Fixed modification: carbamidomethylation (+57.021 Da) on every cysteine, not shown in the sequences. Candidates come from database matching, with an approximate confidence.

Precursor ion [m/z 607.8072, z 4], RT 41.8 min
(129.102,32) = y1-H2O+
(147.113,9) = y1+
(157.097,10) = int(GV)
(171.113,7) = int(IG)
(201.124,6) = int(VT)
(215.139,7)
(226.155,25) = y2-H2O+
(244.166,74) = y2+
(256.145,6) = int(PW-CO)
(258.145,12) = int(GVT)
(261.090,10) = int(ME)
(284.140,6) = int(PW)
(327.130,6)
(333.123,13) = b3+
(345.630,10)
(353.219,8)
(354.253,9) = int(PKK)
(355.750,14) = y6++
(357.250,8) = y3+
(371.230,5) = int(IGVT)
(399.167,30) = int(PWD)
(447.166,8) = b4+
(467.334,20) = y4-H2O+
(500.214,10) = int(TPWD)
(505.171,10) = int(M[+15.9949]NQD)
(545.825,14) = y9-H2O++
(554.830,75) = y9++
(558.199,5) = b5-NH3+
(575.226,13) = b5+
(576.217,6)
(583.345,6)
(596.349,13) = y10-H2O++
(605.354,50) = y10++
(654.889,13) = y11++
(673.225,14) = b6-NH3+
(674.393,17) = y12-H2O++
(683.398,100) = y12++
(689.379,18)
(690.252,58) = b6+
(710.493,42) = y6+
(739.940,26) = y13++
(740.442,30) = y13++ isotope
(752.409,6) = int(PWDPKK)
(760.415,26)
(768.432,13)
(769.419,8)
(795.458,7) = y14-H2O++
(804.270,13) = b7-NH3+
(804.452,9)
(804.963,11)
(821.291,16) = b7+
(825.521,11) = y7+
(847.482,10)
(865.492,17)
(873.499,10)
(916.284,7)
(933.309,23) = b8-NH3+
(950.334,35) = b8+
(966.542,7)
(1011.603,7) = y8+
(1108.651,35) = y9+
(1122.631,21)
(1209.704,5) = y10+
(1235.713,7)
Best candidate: NAM[+15.9949]NQDMEIGVTPWDPKKIPK (confidence 0.99)
PTMs: oxidation on M3 | Calculated monoisotopic mass: 2427.1927 Da | Mass error: +2.9 ppm | Cleavages seen: 16 of 20 | Taxon: Homo sapiens | Residues whose order the peaks leave open: N1-M3, P16-K18

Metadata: Sample organism: Homo sapiens. Protein cleavage by trypsin. Ions fragmented via HCD.